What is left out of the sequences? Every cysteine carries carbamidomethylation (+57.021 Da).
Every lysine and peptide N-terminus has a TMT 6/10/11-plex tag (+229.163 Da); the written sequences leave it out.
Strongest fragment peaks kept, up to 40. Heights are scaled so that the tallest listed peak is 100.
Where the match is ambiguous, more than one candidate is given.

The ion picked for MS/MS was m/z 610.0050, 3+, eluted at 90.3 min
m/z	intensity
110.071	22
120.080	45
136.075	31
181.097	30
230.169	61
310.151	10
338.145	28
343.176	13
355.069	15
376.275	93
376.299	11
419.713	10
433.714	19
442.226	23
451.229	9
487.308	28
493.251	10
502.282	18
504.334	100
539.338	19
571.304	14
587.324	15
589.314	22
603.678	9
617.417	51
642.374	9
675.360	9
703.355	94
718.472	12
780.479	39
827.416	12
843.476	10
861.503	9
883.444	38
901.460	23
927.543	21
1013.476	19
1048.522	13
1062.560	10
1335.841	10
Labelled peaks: 376.275 is y1 +K | 504.334 is y2 +Q | 617.417 is y3 +L | 780.479 is y4 +Y | 927.543 is y5 +F | 502.282 is b3 +SGQ | 589.314 is b4 +S | 703.355 is b5 +N | 901.460 is b7 +PT | 1048.522 is b8 +F | 487.308 is y2-NH3 | 571.304 is b4-H2O | 883.444 is b7-H2O | 675.360 is a5 | 120.080 is F immonium | 136.075 is Y immonium | 230.169 is cleaved tag
Top hit: SGQSNPTFYLQK (99%)
Intensity explained: 68% | Bond coverage: 8 of 11 | Protein: Acyl-CoA dehydrogenase family member 11 (ACAD11, A0ABI8A4X9) | Species: Felis catus | Observed mass: 1826.993 Da | Residues the ladder does not order: S1-Q3, P6-T7

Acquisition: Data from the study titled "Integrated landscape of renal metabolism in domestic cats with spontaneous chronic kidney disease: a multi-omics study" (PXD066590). Material from Felis catus was analysed. Recorded for this sample: material: kidney cortex. Enzyme: trypsin. Source instrument: Orbitrap Fusion Lumos.